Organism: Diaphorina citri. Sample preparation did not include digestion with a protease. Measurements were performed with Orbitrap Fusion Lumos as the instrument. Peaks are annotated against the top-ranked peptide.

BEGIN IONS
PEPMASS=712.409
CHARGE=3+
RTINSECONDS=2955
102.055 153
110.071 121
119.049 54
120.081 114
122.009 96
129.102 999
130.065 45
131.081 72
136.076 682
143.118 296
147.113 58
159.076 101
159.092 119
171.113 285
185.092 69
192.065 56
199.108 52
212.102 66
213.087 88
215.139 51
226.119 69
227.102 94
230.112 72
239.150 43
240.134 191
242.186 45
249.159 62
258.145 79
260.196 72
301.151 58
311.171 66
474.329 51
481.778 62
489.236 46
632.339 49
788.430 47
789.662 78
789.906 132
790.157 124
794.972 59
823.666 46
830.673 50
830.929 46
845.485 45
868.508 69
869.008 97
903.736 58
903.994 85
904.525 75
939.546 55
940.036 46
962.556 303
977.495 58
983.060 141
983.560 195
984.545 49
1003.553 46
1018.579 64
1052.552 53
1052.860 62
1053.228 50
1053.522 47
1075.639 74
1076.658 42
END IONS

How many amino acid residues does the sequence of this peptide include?
Number of residues: 20.

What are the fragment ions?
120.081 -> imm. F, 129.102 -> y1-H2O, 136.076 -> imm. Y, 143.118 -> a2, 147.113 -> y1, 171.113 -> b2, 212.102 -> internal-ASA-H2O, 230.112 -> internal-ASA, 240.134 -> b3-H2O, 242.186 -> y2-H2O, 258.145 -> b3, 260.196 -> y2, 301.151 -> internal-ASAA, 311.171 -> b4-H2O, 474.329 -> y4, 481.778 -> y8(2+), 489.236 -> internal-PYID, 794.972 -> y14(2+), 868.508 -> y15(2+), 869.008 -> y15(2+) M+1, 939.546 -> y17(2+), 962.556 -> y8, 983.060 -> y18(2+), 983.560 -> y18(2+) M+1, 1018.579 -> y19(2+), 1075.639 -> y9

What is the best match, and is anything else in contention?
VASAAFGSLQKLPYIDTLLK - 0.99

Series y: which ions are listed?
y1, y2, y4, y8, y9, y14, y15, y17, y18 and y19.

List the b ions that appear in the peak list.
b2 and b3.